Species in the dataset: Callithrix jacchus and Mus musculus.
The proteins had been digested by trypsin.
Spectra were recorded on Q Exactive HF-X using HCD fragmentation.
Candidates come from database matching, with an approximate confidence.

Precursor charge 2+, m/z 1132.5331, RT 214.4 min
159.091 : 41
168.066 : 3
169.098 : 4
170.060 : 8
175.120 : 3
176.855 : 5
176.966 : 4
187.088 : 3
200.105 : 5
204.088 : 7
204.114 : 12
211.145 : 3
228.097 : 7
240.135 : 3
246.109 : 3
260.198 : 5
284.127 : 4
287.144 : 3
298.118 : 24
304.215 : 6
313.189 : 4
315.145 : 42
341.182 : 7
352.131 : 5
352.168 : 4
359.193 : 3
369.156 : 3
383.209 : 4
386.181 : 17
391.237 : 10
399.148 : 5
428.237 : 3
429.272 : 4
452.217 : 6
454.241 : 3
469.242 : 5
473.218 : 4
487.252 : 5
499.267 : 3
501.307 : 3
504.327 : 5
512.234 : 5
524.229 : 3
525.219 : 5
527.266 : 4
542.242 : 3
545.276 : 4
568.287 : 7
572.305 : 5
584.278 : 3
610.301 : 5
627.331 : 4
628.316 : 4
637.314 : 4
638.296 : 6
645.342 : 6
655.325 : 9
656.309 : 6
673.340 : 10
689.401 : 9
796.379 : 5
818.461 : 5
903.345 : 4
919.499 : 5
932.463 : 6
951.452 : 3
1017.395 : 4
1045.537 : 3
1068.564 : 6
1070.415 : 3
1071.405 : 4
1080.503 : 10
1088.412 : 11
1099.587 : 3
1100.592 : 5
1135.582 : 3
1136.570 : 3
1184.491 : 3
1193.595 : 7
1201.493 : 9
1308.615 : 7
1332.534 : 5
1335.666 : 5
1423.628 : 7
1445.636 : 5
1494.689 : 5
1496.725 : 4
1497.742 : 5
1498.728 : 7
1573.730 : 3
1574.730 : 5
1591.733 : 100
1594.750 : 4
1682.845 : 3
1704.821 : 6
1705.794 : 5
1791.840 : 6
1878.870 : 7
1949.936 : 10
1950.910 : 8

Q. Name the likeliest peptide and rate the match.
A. WQASSLPADDLC(+58.01)TENAIMLK
Confidence: confident, 99%

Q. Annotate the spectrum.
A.
mz,ion
260.198,y2
391.237,y3
504.327,y4
689.401,y6
919.499,y8
1080.503,y9
1193.595,y10
1308.615,y11
1423.628,y12
1494.689,y13
1591.733,y14
796.379,y14++
1704.821,y15
1791.840,y16
1878.870,y17
1949.936,y18
315.145,b2
386.181,b3
473.218,b4
673.340,b6
1573.730,y14-H2O
1574.730,y14-NH3
298.118,b2-NH3
369.156,b3-NH3
542.242,b5-H2O
655.325,b6-H2O
656.309,b6-NH3
169.098,int PA
200.105,int QA
211.145,int LP
228.097,int ASS-H2O
246.109,int ASS
284.127,int PAD
359.193,int ASSL
399.148,int PADD
512.234,int PADDL
159.091,immonium W

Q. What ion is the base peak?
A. That's y14 at m/z 1591.733, in other words the last 14 residues (PADDLCTENAIMLK), charge 1+.

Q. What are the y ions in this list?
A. y2, y3, y4, y6, y8, y9, y10, y11, y12, y13, y14, y15, y16, y17 and y18.

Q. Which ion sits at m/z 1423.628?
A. The m/z 1423.628 peak is y12, meaning the last 12 residues (DDLCTENAIMLK), charge 1+.

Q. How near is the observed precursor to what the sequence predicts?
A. Calculation gives m/z 1132.5323, hence an error of +0.7 ppm.